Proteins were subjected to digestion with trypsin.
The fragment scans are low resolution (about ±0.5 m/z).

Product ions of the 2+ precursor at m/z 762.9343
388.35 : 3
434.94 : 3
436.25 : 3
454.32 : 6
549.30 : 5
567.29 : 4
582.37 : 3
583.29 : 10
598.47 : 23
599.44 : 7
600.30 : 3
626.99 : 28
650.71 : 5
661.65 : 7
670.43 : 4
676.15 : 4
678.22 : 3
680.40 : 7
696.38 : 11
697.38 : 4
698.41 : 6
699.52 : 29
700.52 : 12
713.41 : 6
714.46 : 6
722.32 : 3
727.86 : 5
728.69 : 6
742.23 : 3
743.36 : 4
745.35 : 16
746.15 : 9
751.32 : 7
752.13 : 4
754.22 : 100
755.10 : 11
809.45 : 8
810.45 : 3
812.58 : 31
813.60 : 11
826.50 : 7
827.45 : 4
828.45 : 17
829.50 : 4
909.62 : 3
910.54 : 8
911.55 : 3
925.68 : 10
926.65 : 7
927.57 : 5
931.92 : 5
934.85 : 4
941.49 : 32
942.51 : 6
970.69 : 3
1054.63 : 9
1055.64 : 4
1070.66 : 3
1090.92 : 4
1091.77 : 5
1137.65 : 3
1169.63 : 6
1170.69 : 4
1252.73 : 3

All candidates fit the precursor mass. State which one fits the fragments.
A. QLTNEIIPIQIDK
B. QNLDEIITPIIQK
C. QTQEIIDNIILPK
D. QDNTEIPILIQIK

Option B. Matches (b and y ions) = 6 for A, 13 for B, 10 for C and 5 for D.

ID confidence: 99%
Peaks accounted for: 388.35 is y3; 582.37 is b5-18; 583.29 is b5-17; 598.47 is y5; 599.44 is y5+i; 600.30 is b5; 696.38 is b6-17; 697.38 is b6-17+i; 699.52 is y6; 700.52 is y6+i; 713.41 is b6; 754.22 is precursor-18(2+); 809.45 is b7-17; 810.45 is b7-17+i; 812.58 is y7; 813.60 is y7+i; 826.50 is b7; 827.45 is b7+i; 909.62 is b8-18; 910.54 is b8-17; 911.55 is b8-17+i; 925.68 is y8; 926.65 is y8+i; 927.57 is b8; 1054.63 is y9; 1055.64 is y9+i; 1137.65 is b10